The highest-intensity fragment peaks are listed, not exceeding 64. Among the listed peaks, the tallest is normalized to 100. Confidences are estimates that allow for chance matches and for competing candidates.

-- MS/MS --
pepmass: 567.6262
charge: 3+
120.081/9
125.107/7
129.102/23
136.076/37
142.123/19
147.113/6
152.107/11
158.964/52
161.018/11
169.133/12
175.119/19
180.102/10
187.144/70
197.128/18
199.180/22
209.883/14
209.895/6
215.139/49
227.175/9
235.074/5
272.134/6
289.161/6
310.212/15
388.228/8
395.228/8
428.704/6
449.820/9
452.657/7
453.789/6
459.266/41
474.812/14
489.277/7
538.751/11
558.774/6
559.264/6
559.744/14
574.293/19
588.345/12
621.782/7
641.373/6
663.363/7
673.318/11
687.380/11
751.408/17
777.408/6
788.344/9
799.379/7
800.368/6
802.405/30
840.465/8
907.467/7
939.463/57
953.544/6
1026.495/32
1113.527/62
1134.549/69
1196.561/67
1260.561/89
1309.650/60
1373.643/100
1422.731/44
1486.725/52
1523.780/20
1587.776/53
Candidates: {"LTIIM[+15.9949]SSHDLDAVNR": 0.99}
Formula: C71H121N21O25S; Precursor error: +0.3 ppm; Explained intensity: 68%; Cleavages seen: 14 of 14; Order not fixed by the main ion series: none
Ions assigned: 1373.643 = y12 | 1260.561 = y11 | 187.144 = a2 | 1196.561 = y11-CH4SO | 1113.527 = y10 | 1309.650 = y12-CH4SO | 939.463 = y8 | 1587.776 = y14 | 1486.725 = y13 | 215.139 = b2 | 1422.731 = y13-CH4SO | 459.266 = y4 | 1026.495 = y9 | 802.405 = y7 | 199.180 = int II-CO | 1523.780 = y14-CH4SO | 175.119 = y1 | 574.293 = y5 | 197.128 = b2-H2O | 310.212 = b3-H2O | 588.345 = b5 | 687.380 = y6 | 227.175 = int II | 388.228 = y3 | 621.782 = y11-H2O^2 | 289.161 = y2 | 272.134 = y2-NH3 | 235.074 = int M[+15.9949]S

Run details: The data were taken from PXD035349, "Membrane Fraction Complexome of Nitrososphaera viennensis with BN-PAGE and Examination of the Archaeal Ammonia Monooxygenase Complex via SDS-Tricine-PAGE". The sample was prepared from Nitrososphaera viennensis EN76. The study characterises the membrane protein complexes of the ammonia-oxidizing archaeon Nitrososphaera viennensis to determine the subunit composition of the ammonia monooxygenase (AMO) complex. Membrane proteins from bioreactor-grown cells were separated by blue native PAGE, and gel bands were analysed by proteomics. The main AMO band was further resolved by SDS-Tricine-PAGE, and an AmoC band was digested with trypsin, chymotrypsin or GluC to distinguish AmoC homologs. Membrane fractions were isolated by ultracentrifugation, solubilised with DDM and separated by 3-12% BN-PAGE or 15% SDS-Tricine-PAGE. Gel bands were reduced, alkylated and digested with trypsin, chymotrypsin or GluC, then desalted on C18 StageTips. Analysis by nanoLC-MS/MS on a Q Exactive HF-X with HCD. Experimental condition: strain: EN76; material: membrane fraction; medium: freshwater medium with ammonium chloride and pyruvate; setting: continuous bioreactor culture; extract: n-dodecyl-beta-D-maltoside solubilised membrane proteins, gel bands. Cleaved with trypsin. Fragment peaks have been charge-reduced to 1+ wherever their charge could be determined.